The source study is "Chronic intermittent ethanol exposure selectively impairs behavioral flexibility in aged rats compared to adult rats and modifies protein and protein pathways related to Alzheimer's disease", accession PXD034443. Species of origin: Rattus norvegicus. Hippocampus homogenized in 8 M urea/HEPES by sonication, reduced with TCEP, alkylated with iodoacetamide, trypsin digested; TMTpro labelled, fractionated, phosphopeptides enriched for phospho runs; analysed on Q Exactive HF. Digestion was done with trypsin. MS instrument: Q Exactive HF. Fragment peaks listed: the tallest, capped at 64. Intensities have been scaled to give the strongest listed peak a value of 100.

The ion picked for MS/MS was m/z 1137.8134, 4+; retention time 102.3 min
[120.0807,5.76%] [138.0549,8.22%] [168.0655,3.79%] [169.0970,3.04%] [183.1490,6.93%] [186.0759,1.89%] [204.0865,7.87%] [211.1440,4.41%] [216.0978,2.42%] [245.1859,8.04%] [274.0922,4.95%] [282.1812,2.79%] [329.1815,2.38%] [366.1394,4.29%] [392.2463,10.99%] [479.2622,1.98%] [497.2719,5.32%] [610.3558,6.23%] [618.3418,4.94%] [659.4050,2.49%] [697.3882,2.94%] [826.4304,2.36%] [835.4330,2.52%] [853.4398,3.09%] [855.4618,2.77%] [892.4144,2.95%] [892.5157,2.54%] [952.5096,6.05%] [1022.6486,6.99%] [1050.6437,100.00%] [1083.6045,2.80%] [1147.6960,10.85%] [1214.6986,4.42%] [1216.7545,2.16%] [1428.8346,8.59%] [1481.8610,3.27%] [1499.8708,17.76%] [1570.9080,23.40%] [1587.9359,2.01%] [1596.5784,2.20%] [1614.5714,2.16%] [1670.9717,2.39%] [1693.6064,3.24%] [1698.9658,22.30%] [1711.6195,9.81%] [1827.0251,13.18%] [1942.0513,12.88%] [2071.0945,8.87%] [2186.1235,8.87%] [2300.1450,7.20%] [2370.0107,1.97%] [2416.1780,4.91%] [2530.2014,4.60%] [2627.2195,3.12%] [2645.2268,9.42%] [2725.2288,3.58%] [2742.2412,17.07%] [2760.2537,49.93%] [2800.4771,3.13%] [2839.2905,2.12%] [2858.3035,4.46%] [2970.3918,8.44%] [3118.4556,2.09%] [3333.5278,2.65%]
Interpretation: (+304.21)-SPEK(+304.21)PPPSAAQQDEDDDDDDPLFSEPALSQISSSVLL
Match confidence: fairly high
Modifications: a TMTpro tag on the N-terminus and a TMTpro tag on K4 | Elemental formula: C184[13C]14H309N43[15N]4O74 | Calculated monoisotopic mass: 4547.2212 Da | Precursor mass error: +0.7 ppm | Cleavages seen: 17 of 36 | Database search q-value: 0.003 | Source protein: Similar to human chromosome 1 open reading frame 198 (C19h1orf198, D3ZY47) | Protein positions: 278-314 | Organism: Rattus norvegicus | Measured neutral mass: 4547.224 Da | Termini: one end was not made by the enzyme
What each peak is: 120.0807 is immonium F, 169.0970 is internal PA, 183.1490 is internal PL-28, 211.1440 is internal PL, 216.0978 is internal SQ, 245.1859 is y2, 282.1812 is internal PAL, 329.1815 is internal LSQ, 392.2463 is b1, 497.2719 is internal PALSQ, 610.3558 is internal PALSQI, 618.3418 is b3, 659.4050 is internal PEK(+304.21), 1022.6486 is a4, 1050.6437 is b4, 1147.6960 is b5, 1214.6986 is y12, 1428.8346 is b8, 1481.8610 is b9-18, 1499.8708 is b9, 1570.9080 is b10, 1670.9717 is a11, 1698.9658 is b11, 1827.0251 is b12, 1942.0513 is b13, 2071.0945 is b14, 2186.1235 is b15, 2416.1780 is b17, 2858.3035 is b21, 3118.4556 is b23